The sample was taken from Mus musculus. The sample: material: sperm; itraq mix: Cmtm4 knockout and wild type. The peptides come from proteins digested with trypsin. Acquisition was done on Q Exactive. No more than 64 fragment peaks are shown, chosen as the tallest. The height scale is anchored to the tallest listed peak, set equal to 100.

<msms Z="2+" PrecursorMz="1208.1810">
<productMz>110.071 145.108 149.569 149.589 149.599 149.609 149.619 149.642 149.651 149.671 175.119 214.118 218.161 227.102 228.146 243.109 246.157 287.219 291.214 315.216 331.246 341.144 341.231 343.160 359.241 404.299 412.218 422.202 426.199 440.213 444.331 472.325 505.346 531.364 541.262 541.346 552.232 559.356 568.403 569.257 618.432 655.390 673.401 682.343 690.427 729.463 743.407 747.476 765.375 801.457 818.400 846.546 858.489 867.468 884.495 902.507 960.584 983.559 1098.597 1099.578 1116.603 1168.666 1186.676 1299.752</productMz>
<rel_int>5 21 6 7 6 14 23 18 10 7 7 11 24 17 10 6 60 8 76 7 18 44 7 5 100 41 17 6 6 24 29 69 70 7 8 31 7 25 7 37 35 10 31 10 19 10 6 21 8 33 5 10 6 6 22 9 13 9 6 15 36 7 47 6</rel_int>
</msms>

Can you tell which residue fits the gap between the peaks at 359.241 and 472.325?
The gap is 113.084, which matches leucine or isoleucine (L/I), residue mass 113.084.

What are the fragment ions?
- cleaved tag, 145.108
- int. NV, 214.118
- a1, 218.161
- int. PE, 227.102
- int. NQ, 243.109
- b1, 246.157
- y1, 291.214
- a2, 331.246
- int. PEN, 341.144
- b2-H2O, 341.231
- int. ENV, 343.160
- b2, 359.241
- y2, 404.299
- int. PENV, 440.213
- a3, 444.331
- b3, 472.325
- y3, 505.346
- a4, 531.364
- b4-H2O, 541.346
- b4, 559.356
- int. PENVE, 569.257
- y4, 618.432
- b5-H2O, 655.390
- b5, 673.401
- int. PENVEI, 682.343
- y5-H2O, 729.463
- y5, 747.476
- b6, 801.457
- y6, 846.546
- b7-H2O, 884.495
- b7, 902.507
- y7, 960.584
- b8-H2O, 983.559
- b9-H2O, 1098.597
- b9-NH3, 1099.578
- b9, 1116.603
- y9-H2O, 1168.666
- y9, 1186.676
- y10, 1299.752

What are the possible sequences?
(itraq4)-TILSNQTVDIPENVEITLK(itraq4) [near certain]

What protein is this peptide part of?
Large ribosomal subunit protein uL6 (Rpl9, P51410), residues 3 to 21 (shared; other genes: 1).